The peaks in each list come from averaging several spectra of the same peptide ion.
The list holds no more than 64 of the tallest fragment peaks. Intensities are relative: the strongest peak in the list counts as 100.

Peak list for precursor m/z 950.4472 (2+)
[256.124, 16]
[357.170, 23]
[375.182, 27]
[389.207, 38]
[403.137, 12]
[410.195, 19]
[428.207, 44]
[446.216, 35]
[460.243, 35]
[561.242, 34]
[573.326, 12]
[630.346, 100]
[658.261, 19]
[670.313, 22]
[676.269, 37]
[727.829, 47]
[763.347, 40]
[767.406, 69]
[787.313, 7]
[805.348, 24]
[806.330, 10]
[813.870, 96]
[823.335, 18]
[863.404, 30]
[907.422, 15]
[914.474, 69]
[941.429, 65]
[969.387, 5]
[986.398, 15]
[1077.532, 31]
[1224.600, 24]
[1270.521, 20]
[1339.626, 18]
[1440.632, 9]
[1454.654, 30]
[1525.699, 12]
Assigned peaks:
y4	389.207
y5	460.243
y6	573.326
y7	630.346
y8	767.406
y9	914.474
y10	1077.532
y11	1224.600
y12	1339.626
y12++	670.313
y13	1454.654
y13++	727.829
y14	1525.699
y14++	763.347
y15++	813.870
y16++	863.404
b4	375.182
b5	446.216
b6	561.242
b7	676.269
b8	823.335
b9	986.398
b11	1270.521
b13	1440.632
b3-H2O	256.124
b4-H2O	357.170
b5-H2O	428.207
b7-H2O	658.261
prec-H2O++	941.429
int. TAN[Deamidated]D	403.137
First choice: SSVTAN[Deamidated]DFYFHGLAGQGK - near certain, 99%
PTMs: deamidation on N6 | Calculated monoisotopic mass: 1898.8799 Da | Explained intensity: 93% | Order not shown by the fragments: G15-K18

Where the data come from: The biological material was derived from Zea mays. Peptide fragmentation: CID.